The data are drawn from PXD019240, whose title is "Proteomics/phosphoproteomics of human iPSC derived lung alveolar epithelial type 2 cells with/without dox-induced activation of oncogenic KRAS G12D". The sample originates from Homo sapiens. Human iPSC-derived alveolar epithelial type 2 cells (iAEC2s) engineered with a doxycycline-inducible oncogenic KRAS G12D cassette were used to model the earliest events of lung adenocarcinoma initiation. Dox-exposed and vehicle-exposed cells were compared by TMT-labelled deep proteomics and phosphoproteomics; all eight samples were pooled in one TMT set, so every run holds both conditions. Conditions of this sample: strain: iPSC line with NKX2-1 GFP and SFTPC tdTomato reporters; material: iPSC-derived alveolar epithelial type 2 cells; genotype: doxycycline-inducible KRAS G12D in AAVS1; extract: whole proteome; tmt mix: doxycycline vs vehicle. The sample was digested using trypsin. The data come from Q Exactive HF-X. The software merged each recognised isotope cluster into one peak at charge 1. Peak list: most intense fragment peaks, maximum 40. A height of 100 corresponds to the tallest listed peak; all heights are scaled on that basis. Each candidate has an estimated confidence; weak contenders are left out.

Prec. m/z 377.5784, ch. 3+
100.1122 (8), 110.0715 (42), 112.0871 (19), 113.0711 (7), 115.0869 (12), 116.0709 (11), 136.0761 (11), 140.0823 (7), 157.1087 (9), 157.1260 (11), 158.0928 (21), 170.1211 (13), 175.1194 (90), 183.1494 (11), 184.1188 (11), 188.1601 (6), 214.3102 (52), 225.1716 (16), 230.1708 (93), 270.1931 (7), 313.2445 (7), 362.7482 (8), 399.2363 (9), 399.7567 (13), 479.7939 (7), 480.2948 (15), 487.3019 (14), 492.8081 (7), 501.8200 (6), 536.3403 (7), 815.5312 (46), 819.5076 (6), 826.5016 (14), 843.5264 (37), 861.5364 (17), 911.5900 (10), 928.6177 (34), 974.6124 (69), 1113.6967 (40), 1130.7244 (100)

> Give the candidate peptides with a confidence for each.
1) RLESK(+229.16)IR | 0.98

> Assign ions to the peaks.
- y1, 175.1194
- y5, 861.5364
- y6, 974.6124
- b2, 270.1931
- b3, 399.2363
- b5, 843.5264
- y1-H2O, 157.1087
- y1-NH3, 158.0928
- b5-NH3, 826.5016
- a5, 815.5312
- p, 1130.7244
- imm. R-NH3, 112.0871
- intact tag, 230.1708

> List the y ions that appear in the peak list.
y1, y5 and y6.

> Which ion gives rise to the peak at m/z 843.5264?
m/z 843.5264 corresponds to b5, i.e. the first 5 residues (RLESK), charge 1+.

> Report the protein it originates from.
Keratin, type I cytoskeletal 18 (KRT18, P05783), residues 107 to 113.

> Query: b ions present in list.
b2, b3 and b5.